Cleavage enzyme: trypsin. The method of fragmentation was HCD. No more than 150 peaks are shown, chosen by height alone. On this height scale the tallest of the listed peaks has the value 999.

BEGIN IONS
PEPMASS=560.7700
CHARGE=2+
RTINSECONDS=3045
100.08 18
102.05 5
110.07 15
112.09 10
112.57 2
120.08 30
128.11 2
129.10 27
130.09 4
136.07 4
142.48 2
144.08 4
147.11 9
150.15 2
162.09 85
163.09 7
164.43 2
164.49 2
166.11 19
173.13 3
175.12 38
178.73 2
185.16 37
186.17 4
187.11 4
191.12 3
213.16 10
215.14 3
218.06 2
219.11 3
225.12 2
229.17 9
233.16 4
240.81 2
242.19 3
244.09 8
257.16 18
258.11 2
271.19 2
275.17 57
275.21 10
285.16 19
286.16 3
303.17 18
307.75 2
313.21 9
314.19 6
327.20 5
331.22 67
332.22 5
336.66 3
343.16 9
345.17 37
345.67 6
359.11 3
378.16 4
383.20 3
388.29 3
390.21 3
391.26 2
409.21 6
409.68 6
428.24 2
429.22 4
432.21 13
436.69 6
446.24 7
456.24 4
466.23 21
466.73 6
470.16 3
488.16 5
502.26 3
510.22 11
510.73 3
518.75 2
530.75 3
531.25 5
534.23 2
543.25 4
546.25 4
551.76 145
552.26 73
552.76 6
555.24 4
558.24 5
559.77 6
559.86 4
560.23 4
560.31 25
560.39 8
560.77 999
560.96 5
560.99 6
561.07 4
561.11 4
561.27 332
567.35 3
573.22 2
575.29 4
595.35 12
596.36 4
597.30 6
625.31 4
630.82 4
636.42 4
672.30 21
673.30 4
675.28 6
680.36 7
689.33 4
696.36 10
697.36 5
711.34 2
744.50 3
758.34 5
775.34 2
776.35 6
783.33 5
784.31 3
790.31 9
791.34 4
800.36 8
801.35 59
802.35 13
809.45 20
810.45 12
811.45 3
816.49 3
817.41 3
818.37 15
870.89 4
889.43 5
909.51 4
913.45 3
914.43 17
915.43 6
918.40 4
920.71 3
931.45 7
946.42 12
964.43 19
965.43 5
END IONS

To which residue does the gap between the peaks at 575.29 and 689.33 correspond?
The observed gap, 114.04, agrees with the residue mass of asparagine (N), 114.04.

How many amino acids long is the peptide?
Peptide length = 8 residues.

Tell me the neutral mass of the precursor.
1119.525 Da = 2 × (m/z − 1.00728).

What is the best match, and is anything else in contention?
[Acetyl]-FLENEDRR (99%)

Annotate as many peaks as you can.
560.77 (prec²⁺); 551.76 (prec-H2O²⁺); 162.09 (a1); 552.26 (prec-H2O²⁺ 13C); 331.22 (y2); 801.35 (y6-NH3); 275.17 (a2); 175.12 (y1); 345.17 (y5²⁺); 120.08 (Imm-F); 672.30 (y5-NH3); 466.23 (y7²⁺); 285.16 (b2-H2O); 303.17 (b2); 914.43 (y7-NH3); 818.37 (y6); 802.35 (y6-NH3 13C); 432.21 (b3); 946.42 (b7); 112.09 (Imm-R-NH3); 313.21 (y2-H2O); 790.31 (b6); 244.09 (internal EN); 800.36 (y6-H2O); 446.24 (y3); 931.45 (y7); 163.09 (a1 13C); 466.73 (y7²⁺ 13C); 915.43 (y7-NH3 13C); 552.76 (prec-H2O²⁺ 13C2); 409.68 (y6²⁺); 675.28 (b5); 314.19 (y2-NH3); 345.67 (y5²⁺ 13C); 102.05 (Imm-E); 332.22 (y2 13C); 488.16 (internal ENED); 689.33 (y5); 429.22 (y3-NH3); 575.29 (y4); 546.25 (b4); 359.11 (internal NED); 336.66 (y5-NH3²⁺); 913.45 (y7-H2O); 286.16 (b2-H2O 13C)

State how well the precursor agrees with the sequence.
The calculated m/z comes out at 560.7727, for an error of -4.8 ppm.

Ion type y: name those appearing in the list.
y1, y2, y3, y4, y5, y6 and y7.